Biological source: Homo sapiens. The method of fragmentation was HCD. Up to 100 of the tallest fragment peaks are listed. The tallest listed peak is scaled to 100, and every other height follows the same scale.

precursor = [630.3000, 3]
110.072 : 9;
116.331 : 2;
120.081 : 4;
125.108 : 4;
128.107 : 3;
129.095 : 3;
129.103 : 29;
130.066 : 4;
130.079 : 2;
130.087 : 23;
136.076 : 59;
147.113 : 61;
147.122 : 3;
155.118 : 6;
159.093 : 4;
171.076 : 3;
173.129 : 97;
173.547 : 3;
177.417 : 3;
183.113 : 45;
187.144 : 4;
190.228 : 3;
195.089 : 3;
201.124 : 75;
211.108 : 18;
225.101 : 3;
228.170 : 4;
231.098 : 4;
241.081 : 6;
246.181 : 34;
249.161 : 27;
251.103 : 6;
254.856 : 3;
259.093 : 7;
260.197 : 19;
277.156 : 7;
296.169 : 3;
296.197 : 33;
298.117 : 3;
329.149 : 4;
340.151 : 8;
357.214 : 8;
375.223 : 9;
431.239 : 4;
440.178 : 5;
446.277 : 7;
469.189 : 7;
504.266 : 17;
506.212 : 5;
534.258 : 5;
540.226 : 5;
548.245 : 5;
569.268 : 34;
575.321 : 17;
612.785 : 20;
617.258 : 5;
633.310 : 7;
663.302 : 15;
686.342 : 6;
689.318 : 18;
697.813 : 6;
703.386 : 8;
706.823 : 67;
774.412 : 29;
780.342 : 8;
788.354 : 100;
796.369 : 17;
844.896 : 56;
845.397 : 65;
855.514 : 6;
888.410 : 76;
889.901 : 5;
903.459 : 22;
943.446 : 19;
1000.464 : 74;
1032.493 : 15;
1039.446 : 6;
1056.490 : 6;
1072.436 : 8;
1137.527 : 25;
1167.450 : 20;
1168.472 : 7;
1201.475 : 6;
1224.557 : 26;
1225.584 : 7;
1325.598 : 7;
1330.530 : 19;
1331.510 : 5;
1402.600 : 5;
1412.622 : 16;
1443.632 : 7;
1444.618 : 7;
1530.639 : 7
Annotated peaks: immonium H at 110.07; immonium F at 120.08; y1-H2O at 129.10; y1-NH3 at 130.09; immonium Y at 136.08; y1 at 147.11; a2 at 173.13; b2-H2O at 183.11; internal HG at 195.09; b2 at 201.12; internal SH at 225.10; y2-H2O at 228.17; internal EE-CO at 231.10; internal EE-H2O at 241.08; y2 at 246.18; internal LY-CO at 249.16; internal YS at 251.10; internal EE at 259.09; internal LY at 277.16; b3-H2O at 296.20; y3-H2O at 357.21; y3 at 375.22; y4 at 504.27; y9++ at 569.27; y10++ at 612.79; y5 at 633.31; y11++ at 663.30; y12-H2O++ at 697.81; y12++ at 706.82; y13++ at 788.35; y6 at 796.37; y14++ at 844.90; y14++ isotope at 845.40; y15++ at 888.41; y7 at 943.45; y8 at 1000.46; y9 at 1137.53; y10 at 1224.56; y11 at 1325.60; y12 at 1412.62
Top hit: LSLYSTSHGFYEEEVK, probability 90%
PTMs: none
Share of listed intensity explained: 75%
From protein: Ethylmalonyl-CoA decarboxylase (ECHDC1, Q9NTX5)
Location: 29-44
Neutral mass: 1887.878 Da
Residues whose order the peaks leave open: none